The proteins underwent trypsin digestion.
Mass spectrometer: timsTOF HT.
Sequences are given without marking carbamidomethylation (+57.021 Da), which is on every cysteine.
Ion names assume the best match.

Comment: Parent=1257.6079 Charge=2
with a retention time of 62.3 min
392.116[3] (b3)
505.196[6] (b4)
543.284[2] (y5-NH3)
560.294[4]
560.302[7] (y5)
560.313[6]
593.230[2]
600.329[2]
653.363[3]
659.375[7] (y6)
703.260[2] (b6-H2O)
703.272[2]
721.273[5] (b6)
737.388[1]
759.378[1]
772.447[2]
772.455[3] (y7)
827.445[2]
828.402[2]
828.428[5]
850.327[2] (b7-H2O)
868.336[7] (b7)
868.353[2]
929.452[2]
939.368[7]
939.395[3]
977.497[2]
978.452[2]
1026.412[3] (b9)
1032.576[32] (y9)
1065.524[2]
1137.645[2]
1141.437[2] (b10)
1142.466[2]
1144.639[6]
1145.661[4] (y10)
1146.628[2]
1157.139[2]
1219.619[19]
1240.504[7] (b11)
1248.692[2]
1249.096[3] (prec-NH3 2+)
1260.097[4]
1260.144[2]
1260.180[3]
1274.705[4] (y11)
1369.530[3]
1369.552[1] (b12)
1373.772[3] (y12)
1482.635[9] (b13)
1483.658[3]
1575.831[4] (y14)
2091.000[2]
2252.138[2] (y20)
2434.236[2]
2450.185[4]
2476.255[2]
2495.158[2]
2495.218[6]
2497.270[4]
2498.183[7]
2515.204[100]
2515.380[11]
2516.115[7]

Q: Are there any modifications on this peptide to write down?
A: Yes. Reportable: oxidation on M1.

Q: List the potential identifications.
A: M(ox)DELSEFASDVEIPYLVGENIK, 99%

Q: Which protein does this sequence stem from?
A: Transcription termination/antitermination protein NusG (nusG, A0A3M7L621), residues 113 to 134.